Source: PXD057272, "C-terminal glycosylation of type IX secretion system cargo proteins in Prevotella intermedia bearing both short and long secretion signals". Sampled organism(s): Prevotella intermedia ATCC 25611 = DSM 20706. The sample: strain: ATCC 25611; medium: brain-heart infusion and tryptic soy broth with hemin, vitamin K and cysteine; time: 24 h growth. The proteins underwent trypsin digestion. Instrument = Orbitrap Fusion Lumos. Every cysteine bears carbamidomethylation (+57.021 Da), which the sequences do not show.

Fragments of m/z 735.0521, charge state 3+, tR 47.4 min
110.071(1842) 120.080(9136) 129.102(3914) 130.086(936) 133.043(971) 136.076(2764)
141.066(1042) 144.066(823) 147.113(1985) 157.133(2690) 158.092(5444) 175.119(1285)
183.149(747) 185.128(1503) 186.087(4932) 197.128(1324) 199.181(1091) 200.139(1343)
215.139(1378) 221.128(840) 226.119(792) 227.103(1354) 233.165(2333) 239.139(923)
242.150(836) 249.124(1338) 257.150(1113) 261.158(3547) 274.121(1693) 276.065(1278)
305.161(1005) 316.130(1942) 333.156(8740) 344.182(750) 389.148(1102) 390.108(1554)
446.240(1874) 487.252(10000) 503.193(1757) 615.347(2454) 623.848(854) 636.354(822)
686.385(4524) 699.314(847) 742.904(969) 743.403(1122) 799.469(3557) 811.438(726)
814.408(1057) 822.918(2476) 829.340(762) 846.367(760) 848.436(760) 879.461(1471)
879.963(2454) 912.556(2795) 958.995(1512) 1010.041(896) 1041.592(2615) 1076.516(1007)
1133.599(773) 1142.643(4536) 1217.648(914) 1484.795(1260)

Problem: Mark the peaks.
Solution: y1 +K at 147.113 | y2 +N at 261.158 | y4 +PE at 487.252 | y5 +K at 615.347 | y6 +A at 686.385 | y7 +I at 799.469 | y8 +I at 912.556 | y9 +E at 1041.592 | y10 +T at 1142.643 | y13 +DNL at 1484.795 | y13^2 at 742.904 | y14^2 +C at 822.918 | y15^2 +L at 879.461 | b2 +NA at 186.087 | b3 +F at 333.156 | b4 +L at 446.240 | y1-H2O at 129.102 | y1-NH3 at 130.086 | y14-NH3^2 at 814.408 | b3-NH3 at 316.130 | a2 at 158.092 | a3 at 305.161 | internal IA-CO at 157.133 | internal IA at 185.128 | internal LT-H2O at 197.128 | internal AK at 200.139 | internal LT at 215.139 | internal PE at 227.103 | internal LC at 274.121 | internal CD at 276.065 | internal LTE at 344.182 | internal LCD at 389.148 | internal CDN at 390.108 | internal LCDN at 503.193 | F immonium at 120.080 | C(cam) immonium at 133.043 | y13^2 iso1 at 743.403 | y15^2 iso1 at 879.963

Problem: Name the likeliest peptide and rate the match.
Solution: NAFLLCDNLTEIIAKPENK (confident, 99%)

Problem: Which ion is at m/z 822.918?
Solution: m/z 822.918, ion y14^2, the last 14 residues (CDNLTEIIAKPENK), charge 2+.